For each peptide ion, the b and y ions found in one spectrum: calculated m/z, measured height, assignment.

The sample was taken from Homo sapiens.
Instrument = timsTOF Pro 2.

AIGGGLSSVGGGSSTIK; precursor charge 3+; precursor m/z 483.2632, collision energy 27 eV
356.193 → 58 "b5"
448.277 → 21 "y4"
469.277 → 29 "b6"
535.309 → 6 "y5"
592.330 → 19 "y6"
643.341 → 21 "b8"
649.352 → 32 "y7"
706.373 → 100 "y8"
805.441 → 31 "y9"
892.473 → 41 "y10"
979.505 → 23 "y11"
1188.585 → 11 "b15"

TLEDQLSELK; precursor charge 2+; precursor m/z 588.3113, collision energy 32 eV
260.197 → 11 "y2"
344.182 → 14 "b3"
389.239 → 11 "y3"
459.209 → 12 "b4"
476.271 → 29 "y4"
587.267 → 11 "b5"
589.356 → 33 "y5"
700.351 → 23 "b6"
717.414 → 24 "y6"
787.383 → 17 "b7"
832.441 → 66 "y7"
916.426 → 7 "b8"
961.484 → 100 "y8"
1074.568 → 6 "y9"

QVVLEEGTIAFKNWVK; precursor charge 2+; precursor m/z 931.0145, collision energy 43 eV
327.203 → 92 "b3"
432.261 → 90 "y3"
440.287 → 82 "b4"
546.303 → 74 "y4"
569.329 → 77 "b5"
698.372 → 43 "b6"
755.393 → 57 "b7"
821.467 → 39 "y6"
856.441 → 56 "b8"
892.504 → 21 "y7"
1005.588 → 74 "y8"
1040.562 → 44 "b10"
1106.636 → 52 "y9"
1163.657 → 100 "y10"
1187.631 → 69 "b11"
1292.700 → 82 "y11"
1421.742 → 49 "y12"

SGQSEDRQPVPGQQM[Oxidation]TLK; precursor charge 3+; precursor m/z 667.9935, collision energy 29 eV
260.197 → 20 "y2"
360.151 → 18 "b4"
361.245 → 25 "y3"
380.665 → 26 "b7(2+)"
444.694 → 16 "b8(2+)"
459.739 → 86 "y8(2+)"
489.194 → 9 "b5"
493.220 → 46 "b9(2+)"
508.280 → 24 "y4"
542.755 → 71 "b10(2+)"
557.800 → 26 "y10(2+)"
591.281 → 10 "b11(2+)"
757.393 → 26 "y13(2+)"
760.322 → 23 "b7"
764.397 → 15 "y6"
821.419 → 10 "y7"
821.914 → 23 "y14(2+)"
865.431 → 32 "y15(2+)"
871.892 → 12 "b16(2+)"
888.381 → 37 "b8"
918.471 → 100 "y8"
957.971 → 33 "y17(2+)"
1017.540 → 16 "y9"
1084.502 → 29 "b10"
1114.593 → 4 "y10"

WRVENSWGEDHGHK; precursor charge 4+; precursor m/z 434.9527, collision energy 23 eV
343.188 → 9 "b2"
390.175 → 100 "y7(2+)"
478.252 → 31 "y4"
483.215 → 82 "y8(2+)"
571.299 → 42 "b4"
593.279 → 58 "y5"
630.276 → 88 "b10(2+)"
685.342 → 29 "b5"
772.374 → 29 "b6"
779.343 → 33 "y7"

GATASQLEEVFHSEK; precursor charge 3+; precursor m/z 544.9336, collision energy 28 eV
373.695 → 34 "y6(2+)"
500.246 → 30 "y4"
647.315 → 40 "y5"
666.825 → 100 "y11(2+)"
702.344 → 37 "y12(2+)"
746.383 → 32 "y6"
752.868 → 16 "y13(2+)"
875.426 → 40 "y7"
887.411 → 8 "b9"
1004.468 → 38 "y8"
1117.552 → 41 "y9"

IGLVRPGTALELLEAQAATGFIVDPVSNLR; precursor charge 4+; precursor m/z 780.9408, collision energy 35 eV
343.203 → 90 "y6(2+)"
400.717 → 100 "y7(2+)"
402.246 → 57 "y3"
489.278 → 76 "y4"
539.366 → 17 "b5"
554.330 → 61 "b11(2+)"
588.346 → 87 "y5"
610.872 → 65 "b12(2+)"
659.362 → 50 "y12(2+)"
685.399 → 8 "y6"
694.880 → 44 "y13(2+)"
731.935 → 78 "b14(2+)"
800.426 → 39 "y7"
865.525 → 33 "b9"
899.495 → 94 "y8"
1007.552 → 43 "y19(2+)"
1012.579 → 36 "y9"
1107.652 → 18 "b11"
1159.647 → 61 "y10"
1216.668 → 36 "y11"
1218.678 → 22 "b24(2+)"
1220.736 → 37 "b12"
1317.716 → 17 "y12"

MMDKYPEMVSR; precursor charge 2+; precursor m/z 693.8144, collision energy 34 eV
262.151 → 15 "y2"
263.088 → 18 "b2"
361.219 → 16 "y3"
378.115 → 28 "b3"
492.260 → 15 "y4"
506.210 → 40 "b4"
621.302 → 13 "y5"
669.273 → 53 "b5"
718.355 → 100 "y6"
766.326 → 3 "b6"
881.419 → 47 "y7"
895.369 → 12 "b7"
1009.514 → 22 "y8"
1026.409 → 13 "b8"
1124.541 → 23 "y9"
1125.478 → 4 "b9"
1212.510 → 8 "b10"
1255.581 → 10 "y10"

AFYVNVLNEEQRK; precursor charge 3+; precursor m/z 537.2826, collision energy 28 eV
303.214 → 27 "y2"
345.182 → 40 "y5(2+)"
382.176 → 34 "b3"
431.272 → 33 "y3"
458.746 → 28 "y7(2+)"
560.315 → 34 "y4"
565.302 → 100 "y9(2+)"
614.836 → 84 "y10(2+)"
689.358 → 30 "y5"
696.367 → 45 "y11(2+)"
769.902 → 36 "y12(2+)"
803.401 → 63 "y6"
916.485 → 60 "y7"
1015.553 → 16 "y8"
1129.596 → 27 "y9"

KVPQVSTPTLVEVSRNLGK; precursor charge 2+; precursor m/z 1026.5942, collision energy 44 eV
453.282 → 50 "b4"
552.350 → 14 "b5"
639.382 → 42 "b6"
674.394 → 11 "y6"
740.430 → 100 "b7"
773.463 → 58 "y7"
902.505 → 10 "y8"
1001.574 → 26 "y9"
1114.658 → 34 "y10"
1150.683 → 31 "b11"
1215.706 → 27 "y11"
1279.726 → 56 "b12"
1312.758 → 48 "y12"
1465.826 → 31 "b14"
1500.838 → 42 "y14"